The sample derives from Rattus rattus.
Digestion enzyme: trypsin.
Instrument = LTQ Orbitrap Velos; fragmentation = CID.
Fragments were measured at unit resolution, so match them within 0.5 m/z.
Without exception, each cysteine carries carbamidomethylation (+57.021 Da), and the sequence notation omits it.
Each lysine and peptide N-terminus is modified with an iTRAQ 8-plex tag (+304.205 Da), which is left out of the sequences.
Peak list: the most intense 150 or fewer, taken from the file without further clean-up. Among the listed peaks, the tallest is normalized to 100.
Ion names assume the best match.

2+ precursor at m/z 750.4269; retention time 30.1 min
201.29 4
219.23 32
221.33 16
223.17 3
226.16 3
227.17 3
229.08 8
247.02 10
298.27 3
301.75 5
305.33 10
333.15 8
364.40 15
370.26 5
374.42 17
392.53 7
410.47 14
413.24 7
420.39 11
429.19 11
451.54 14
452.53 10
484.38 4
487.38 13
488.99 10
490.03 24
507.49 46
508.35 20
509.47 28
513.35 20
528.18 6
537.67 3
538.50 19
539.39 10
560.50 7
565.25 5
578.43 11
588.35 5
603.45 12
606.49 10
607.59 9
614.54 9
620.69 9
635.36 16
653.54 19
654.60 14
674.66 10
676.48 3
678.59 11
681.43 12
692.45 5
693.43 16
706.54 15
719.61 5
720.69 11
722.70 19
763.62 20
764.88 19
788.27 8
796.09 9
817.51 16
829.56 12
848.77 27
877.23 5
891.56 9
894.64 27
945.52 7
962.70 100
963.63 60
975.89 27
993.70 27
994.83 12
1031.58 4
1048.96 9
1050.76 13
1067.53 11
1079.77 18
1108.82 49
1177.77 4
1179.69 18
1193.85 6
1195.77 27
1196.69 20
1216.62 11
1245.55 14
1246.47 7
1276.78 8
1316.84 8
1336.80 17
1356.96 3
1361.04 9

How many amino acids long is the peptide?
Its length is 8 residues.

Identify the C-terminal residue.
K = lysine.

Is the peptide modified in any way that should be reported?
Negative.

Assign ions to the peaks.
y1 (451.54) | y2 (538.50) | y3 (653.54) | y5 (894.64) | y6 (993.70) | y7 (1108.82) | b1 (392.53) | b2 (507.49) | b3 (606.49) | b4 (719.61) | b6 (962.70) | b3-H2O (588.35) | b5-H2O (829.56) | b6-NH3 (945.52) | b7-H2O (1031.58) | a1 (364.40) | a3 (578.43) | b2 isotope (508.35) | b6 isotope (963.63) | y6 isotope (994.83)

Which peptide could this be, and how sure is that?
SDVLQDSK (confidence 99%)

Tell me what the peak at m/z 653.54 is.
Identity of m/z 653.54: y3 - the last 3 residues (DSK), charge 1+.

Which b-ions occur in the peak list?
b1, b2, b3, b4 and b6.

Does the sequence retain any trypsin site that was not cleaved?
None were missed.